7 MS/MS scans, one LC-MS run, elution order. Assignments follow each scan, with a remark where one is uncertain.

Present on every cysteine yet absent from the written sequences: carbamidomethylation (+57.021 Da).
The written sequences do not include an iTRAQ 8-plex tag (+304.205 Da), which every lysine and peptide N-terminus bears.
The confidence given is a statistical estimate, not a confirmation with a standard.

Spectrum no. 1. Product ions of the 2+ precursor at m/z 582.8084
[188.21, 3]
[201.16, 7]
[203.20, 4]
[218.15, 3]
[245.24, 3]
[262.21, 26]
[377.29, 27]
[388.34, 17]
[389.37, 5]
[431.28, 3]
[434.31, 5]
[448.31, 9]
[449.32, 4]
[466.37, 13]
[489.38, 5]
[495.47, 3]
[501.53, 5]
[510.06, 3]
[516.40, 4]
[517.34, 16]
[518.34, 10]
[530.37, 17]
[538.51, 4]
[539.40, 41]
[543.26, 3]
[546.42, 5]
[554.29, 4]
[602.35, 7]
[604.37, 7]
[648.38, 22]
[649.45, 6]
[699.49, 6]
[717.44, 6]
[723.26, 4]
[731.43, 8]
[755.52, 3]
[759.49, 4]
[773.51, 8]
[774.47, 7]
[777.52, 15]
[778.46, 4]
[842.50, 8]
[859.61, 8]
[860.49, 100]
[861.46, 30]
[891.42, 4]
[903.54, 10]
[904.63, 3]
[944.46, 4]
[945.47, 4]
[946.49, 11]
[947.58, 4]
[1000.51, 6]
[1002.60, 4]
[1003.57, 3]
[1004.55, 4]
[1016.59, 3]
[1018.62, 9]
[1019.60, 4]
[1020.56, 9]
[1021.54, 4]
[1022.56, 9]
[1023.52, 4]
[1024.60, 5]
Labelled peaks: none
Ranked matches: no reliable match

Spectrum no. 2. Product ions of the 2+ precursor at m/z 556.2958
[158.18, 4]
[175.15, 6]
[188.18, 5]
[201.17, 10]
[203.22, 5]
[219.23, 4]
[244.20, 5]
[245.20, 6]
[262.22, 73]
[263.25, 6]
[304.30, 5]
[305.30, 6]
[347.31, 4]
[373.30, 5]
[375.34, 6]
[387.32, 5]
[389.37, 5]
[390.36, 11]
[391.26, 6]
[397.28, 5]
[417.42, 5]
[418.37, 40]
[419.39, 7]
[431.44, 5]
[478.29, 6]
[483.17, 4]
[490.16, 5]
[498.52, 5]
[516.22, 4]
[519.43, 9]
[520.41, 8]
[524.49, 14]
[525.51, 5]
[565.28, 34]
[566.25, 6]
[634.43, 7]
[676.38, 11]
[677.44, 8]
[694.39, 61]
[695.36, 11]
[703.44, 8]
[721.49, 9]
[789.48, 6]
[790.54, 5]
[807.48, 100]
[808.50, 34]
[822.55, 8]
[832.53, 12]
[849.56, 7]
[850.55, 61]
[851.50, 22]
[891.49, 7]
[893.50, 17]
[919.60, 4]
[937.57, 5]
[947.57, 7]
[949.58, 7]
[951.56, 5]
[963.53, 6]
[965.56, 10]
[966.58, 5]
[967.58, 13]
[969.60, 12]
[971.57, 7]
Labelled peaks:
| m/z | ion |
|---|---|
| 175.15 | y1 +R |
| 262.22 | y2 +S |
| 391.26 | y3 +E |
| 478.29 | y4 +S |
| 565.28 | y5 +S |
| 694.39 | y6 +E |
| 418.37 | b1 +L |
| 634.43 | b3 +ES |
| 721.49 | b4 +S |
| 850.55 | b5 +E |
| 937.57 | b6 +S |
| 158.18 | y1-NH3 |
| 244.20 | y2-H2O |
| 245.20 | y2-NH3 |
| 373.30 | y3-H2O |
| 676.38 | y6-H2O |
| 703.44 | b4-H2O |
| 832.53 | b5-H2O |
| 919.60 | b6-H2O |
| 390.36 | a1 |
| 519.43 | a2 |
| 822.55 | a5 |
| 419.39 | b1 iso1 |
| 566.25 | y5 iso1 |
| 695.36 | y6 iso1 |
| 851.50 | b5 iso1 |
Ranked matches:
1) LESSESR	0.95

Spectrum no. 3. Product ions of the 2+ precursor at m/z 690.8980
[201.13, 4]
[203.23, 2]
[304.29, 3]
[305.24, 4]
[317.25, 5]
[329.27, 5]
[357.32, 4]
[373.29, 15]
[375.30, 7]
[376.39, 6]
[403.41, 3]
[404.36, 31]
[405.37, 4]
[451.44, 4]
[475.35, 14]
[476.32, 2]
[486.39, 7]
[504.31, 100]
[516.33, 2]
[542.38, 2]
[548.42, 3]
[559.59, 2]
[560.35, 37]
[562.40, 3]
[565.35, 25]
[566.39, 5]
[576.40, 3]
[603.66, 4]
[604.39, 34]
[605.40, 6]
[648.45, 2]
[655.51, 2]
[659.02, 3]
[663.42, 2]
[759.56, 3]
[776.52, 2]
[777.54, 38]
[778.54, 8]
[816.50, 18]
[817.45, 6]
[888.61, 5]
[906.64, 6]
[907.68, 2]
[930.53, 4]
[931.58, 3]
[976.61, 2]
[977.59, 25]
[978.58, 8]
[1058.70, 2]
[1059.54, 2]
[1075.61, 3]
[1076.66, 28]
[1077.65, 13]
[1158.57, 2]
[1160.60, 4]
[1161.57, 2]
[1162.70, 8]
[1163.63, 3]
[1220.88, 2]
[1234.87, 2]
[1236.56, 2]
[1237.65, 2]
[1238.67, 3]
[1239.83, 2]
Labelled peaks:
| m/z | ion |
|---|---|
| 451.44 | y1 +K |
| 565.35 | y2 +N |
| 777.54 | y4 +PD |
| 906.64 | y5 +E |
| 977.59 | y6 +A |
| 404.36 | b1 +V |
| 475.35 | b2 +A |
| 604.39 | b3 +E |
| 816.50 | b5 +PD |
| 930.53 | b6 +N |
| 548.42 | y2-NH3 |
| 663.42 | y3-NH3 |
| 759.56 | y4-H2O |
| 888.61 | y5-H2O |
| 576.40 | a3 |
| 405.37 | b1 iso1 |
| 476.32 | b2 iso1 |
| 566.39 | y2 iso1 |
| 605.40 | b3 iso1 |
| 778.54 | y4 iso1 |
| 817.45 | b5 iso1 |
| 907.68 | y5 iso1 |
| 931.58 | b6 iso1 |
| 978.58 | y6 iso1 |
Ranked matches:
1) VAEPDNK	0.80
2) other	0.20

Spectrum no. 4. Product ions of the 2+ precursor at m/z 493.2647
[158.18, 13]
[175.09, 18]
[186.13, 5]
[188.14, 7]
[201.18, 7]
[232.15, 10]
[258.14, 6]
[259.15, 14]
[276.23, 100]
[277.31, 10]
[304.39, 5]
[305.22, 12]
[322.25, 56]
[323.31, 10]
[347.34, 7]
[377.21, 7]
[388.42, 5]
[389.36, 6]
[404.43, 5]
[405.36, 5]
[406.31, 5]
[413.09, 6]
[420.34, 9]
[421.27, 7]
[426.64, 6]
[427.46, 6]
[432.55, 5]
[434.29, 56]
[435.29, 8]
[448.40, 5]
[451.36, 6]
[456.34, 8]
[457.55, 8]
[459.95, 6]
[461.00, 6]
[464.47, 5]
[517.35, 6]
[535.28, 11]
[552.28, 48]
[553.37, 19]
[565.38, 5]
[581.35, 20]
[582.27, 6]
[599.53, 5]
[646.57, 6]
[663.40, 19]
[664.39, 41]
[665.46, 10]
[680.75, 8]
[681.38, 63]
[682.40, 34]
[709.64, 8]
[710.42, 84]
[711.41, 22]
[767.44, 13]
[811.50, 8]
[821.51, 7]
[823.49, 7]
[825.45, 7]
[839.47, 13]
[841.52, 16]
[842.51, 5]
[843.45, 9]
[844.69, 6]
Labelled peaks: none
Ranked matches: no peptide assigned

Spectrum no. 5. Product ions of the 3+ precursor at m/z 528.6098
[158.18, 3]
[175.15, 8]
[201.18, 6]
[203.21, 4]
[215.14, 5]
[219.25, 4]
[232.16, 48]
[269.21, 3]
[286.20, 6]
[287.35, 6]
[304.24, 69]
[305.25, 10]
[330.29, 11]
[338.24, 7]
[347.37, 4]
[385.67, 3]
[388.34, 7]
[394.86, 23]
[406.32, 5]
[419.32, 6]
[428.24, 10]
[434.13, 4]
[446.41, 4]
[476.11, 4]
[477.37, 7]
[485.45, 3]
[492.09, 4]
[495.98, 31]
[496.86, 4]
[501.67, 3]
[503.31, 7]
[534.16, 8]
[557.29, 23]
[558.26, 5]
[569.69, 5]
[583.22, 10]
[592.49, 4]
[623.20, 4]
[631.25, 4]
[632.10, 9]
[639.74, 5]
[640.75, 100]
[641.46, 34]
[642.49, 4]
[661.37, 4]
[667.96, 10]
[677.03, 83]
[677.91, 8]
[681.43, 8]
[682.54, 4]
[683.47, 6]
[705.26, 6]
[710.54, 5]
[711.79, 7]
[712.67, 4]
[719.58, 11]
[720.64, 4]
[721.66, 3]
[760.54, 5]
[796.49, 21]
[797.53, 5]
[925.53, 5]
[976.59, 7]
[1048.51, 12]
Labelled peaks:
| m/z | ion |
|---|---|
| 175.15 | y1 +R |
| 232.16 | y2 +G |
| 446.41 | y4 +VD |
| 330.29 | y6++ +GR |
| 394.86 | y7++ +E |
| 406.32 | b1 +T |
| 681.43 | b3 +QF |
| 796.49 | b4 +D |
| 925.53 | b5 +E |
| 677.03 | b9++ |
| 428.24 | y4-H2O |
| 667.96 | b9-H2O++ |
| 682.54 | b3 iso1 |
| 797.53 | b4 iso1 |
Ranked matches:
1) TQFDEGRVDGR	0.90

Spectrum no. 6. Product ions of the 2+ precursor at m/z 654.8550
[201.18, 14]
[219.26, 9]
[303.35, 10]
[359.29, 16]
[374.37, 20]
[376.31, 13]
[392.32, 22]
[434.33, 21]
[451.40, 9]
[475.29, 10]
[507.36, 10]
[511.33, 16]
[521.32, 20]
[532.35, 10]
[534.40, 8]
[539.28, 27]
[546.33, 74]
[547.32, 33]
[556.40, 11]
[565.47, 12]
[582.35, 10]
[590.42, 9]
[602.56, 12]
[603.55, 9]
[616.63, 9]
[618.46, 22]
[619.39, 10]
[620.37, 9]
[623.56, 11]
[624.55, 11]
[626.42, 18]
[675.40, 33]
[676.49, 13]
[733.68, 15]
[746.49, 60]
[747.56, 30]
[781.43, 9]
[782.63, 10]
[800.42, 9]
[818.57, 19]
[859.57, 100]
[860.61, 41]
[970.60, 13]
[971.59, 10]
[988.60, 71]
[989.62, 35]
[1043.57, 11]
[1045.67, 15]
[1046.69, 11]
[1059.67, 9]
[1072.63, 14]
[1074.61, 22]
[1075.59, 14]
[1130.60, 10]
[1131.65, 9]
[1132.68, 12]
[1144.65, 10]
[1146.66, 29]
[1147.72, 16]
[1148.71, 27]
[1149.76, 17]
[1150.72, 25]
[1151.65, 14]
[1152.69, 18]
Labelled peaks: none
Ranked matches: not identified

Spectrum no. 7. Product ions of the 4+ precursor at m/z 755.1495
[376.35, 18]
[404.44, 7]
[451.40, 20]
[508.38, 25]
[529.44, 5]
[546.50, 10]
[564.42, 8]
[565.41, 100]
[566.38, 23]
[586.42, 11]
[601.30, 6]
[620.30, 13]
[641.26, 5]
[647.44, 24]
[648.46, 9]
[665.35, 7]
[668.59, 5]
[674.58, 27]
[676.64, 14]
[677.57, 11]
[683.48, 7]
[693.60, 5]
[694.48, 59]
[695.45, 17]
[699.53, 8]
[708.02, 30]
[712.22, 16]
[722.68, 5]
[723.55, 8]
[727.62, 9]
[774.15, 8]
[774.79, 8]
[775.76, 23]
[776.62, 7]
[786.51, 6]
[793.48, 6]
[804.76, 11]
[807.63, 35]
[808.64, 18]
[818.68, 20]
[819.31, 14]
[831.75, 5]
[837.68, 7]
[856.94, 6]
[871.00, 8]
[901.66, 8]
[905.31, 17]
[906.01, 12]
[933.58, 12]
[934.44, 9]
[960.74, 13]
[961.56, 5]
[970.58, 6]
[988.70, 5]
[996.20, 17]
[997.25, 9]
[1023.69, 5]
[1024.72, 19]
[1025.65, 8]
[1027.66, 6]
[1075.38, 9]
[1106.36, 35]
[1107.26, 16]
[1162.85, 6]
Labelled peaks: none
Ranked matches: no peptide assigned

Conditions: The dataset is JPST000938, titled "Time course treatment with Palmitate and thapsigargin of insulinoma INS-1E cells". This sample is of Rattus rattus origin. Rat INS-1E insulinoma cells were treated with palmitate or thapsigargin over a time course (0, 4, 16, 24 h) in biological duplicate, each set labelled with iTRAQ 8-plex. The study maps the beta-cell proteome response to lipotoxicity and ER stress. Sample details: material: INS-1E insulinoma cells; strain: INS-1E. Cleavage enzyme: trypsin. Acquisition details: instrument LTQ Orbitrap Velos, fragmentation CID. Fragment m/z values are accurate only to about 0.5.